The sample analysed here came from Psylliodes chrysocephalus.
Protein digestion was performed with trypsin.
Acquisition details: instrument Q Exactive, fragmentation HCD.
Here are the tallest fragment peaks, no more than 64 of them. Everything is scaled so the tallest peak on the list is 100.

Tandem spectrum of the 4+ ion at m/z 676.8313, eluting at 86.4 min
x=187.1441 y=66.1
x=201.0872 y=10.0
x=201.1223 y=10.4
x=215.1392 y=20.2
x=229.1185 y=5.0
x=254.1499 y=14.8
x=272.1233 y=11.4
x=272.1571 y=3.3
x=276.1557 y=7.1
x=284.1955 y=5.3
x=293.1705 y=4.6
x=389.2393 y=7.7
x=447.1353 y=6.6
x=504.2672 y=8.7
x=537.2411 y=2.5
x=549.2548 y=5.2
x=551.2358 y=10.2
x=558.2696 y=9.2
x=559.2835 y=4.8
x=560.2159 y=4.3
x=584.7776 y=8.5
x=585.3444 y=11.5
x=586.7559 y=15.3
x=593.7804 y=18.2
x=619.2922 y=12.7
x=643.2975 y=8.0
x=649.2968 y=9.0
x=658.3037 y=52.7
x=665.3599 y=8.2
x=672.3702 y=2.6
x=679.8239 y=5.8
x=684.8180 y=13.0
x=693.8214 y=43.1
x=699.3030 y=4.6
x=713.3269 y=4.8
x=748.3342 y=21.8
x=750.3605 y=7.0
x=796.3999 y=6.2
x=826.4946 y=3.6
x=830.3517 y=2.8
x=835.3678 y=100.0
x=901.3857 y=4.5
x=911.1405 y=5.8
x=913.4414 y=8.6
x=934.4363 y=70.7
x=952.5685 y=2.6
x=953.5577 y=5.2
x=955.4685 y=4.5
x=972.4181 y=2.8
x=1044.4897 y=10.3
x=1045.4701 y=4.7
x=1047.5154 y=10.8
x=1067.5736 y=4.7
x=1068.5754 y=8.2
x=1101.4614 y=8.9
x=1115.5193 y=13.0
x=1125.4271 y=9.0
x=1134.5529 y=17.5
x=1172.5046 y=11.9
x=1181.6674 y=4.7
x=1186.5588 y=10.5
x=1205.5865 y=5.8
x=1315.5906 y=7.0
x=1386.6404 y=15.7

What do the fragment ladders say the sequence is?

The precursor sits at m/z 676.8313 with charge 4+, so the neutral mass is 2703.296 Da.

In the y series, reading runs from the C-terminus and begins at water plus a proton (19.018):
y2 276.1557: +257.1379 = tentatively E + K, or R + T, order unknown
y3 389.2393: +113.0836 = L/I
y4 504.2672: +115.0279 = D
y5 619.2922: +115.0250 = D
y6 748.3342: +129.0420 = E
y7 835.3678: +87.0336 = S
y8 934.4363: +99.0685 = V
y9 1047.5154: +113.0791 = L/I
y10 1134.5529: +87.0375 = S
y11 1205.5865: +71.0336 = A
Last y ion to whole peptide (MH+): 1498.72 = an unresolved gap

b ions read from the N-terminal end; the starting point is a proton (1.007):
b2 215.1392: +214.1319 = tentatively L/I + T, order unknown
b3 272.1571: +57.0179 = G
b ion 913.4414: +641.2843 = an unresolved gap
b ion 1044.4897: +131.0483 = M
b ion 1115.5193: +71.0296 = A
b ion 1186.5588: +71.0395 = A
b ion 1315.5906: +129.0318 = E
b ion 1386.6404: +71.0498 = A

Given the precursor mass, the b ion at 1386.6404 and the y ion at 1205.5865 break bonds that are 113.08 apart: L/I

So far the sequence reads [214.1319]G[641.2843]MAAEALASLVSEDDL[257.1379], with masses in place of the unread parts. Leu and Ile weigh the same, so both are written L.

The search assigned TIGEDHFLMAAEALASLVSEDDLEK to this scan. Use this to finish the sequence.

TI weighs 214.132, for the gap of 214.1319.
EDHFL weighs 641.281, for the gap of 641.2843.
EK weighs 257.138, for the gap of 257.1379.
Total: 2703.295 Da calculated, 2703.296 Da from the precursor.

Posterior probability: 0.99
Annotated peaks:
- y2, 276.1557
- y3, 389.2393
- y4, 504.2672
- y5, 619.2922
- y6, 748.3342
- y7, 835.3678
- y8, 934.4363
- y9, 1047.5154
- y10, 1134.5529
- y11, 1205.5865
- b2, 215.1392
- b3, 272.1571
- b8, 913.4414
- b9, 1044.4897
- b10, 1115.5193
- b10^2, 558.2696
- b11, 1186.5588
- b11^2, 593.7804
- b12, 1315.5906
- b12^2, 658.3037
- b13, 1386.6404
- b13^2, 693.8214
- b14^2, 750.3605
- b3-H2O, 254.1499
- b10-H2O^2, 549.2548
- b11-H2O^2, 584.7776
- b12-H2O^2, 649.2968
- b13-H2O^2, 684.8180
- a2, 187.1441
- int(AE), 201.0872
- int(SL), 201.1223
- int(DL), 229.1185
- int(AAE), 272.1233
- int(SEDD), 447.1353